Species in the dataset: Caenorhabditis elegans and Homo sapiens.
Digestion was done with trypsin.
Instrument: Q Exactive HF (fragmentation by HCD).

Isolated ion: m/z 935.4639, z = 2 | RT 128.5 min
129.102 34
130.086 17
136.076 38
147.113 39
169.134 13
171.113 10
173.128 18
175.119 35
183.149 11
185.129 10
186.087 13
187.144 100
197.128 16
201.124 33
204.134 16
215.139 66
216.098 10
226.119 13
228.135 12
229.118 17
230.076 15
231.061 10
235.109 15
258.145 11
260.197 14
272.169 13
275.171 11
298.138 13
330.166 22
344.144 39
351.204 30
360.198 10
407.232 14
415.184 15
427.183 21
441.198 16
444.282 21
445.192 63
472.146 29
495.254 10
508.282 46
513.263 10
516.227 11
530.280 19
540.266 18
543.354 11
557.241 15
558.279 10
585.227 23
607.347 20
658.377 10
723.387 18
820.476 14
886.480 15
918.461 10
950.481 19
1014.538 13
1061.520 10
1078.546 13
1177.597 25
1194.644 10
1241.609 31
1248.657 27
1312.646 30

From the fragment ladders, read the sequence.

The 2+ precursor ion, m/z 935.4639, has neutral mass 1868.913 Da.

Starting from water plus a proton (19.018), the y series reads from the C-terminus:
y1 147.113: +128.095 = K
y2 260.197: +113.084 = L/I
y3 407.232: +147.035 = M(+15.99)
y4 508.282: +101.050 = T
y5 607.347: +99.065 = V
y 950.481: +343.134 = a gap, left open
y 1078.546: +128.065 = Q
y 1241.609: +163.063 = Y
y 1312.646: +71.037 = A
Spacing between the final y ion and MH+: 557.27 = a gap, left open

For the b series, read from the N-terminus and start from a proton (1.007):
b2 215.139: +214.132 = possibly L/I + T (order not shown)
b3 330.166: +115.027 = D
b4 445.192: +115.026 = D
b5 558.279: +113.087 = L/I

These singly charged ions give only part of the sequence: <214.132>DDLAYQ<343.134>VTM(ox)LK. Each L may be isoleucine.

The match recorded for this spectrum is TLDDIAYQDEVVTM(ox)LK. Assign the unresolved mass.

214.132 = TL (calculated 214.132)
343.134 = DEV (calculated 343.138)
The peptide's calculated mass is 1868.908 Da.

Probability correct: 0.99
Peak identities: 147.113 y1 +K, 260.197 y2 +L, 407.232 y3 +M(ox), 508.282 y4 +T, 607.347 y5 +V, 950.481 y8 +DEV, 1078.546 y9 +Q, 1241.609 y10 +Y, 1312.646 y11 +A, 215.139 b2 +TL, 330.166 b3 +D, 445.192 b4 +D, 558.279 b5 +I, 129.102 y1-18, 130.086 y1-17, 444.282 y4-64, 543.354 y5-64, 1061.520 y9-17, 197.128 b2-18, 427.183 b4-18, 540.266 b5-18, 187.144 a2, 530.280 a5, 173.128 int. VT-28, 185.129 int. IA, 201.124 int. VT, 229.118 int. LD, 231.061 int. DD, 235.109 int. AY, 344.144 int. LDD, 415.184 int. DDIA, 136.076 immonium Y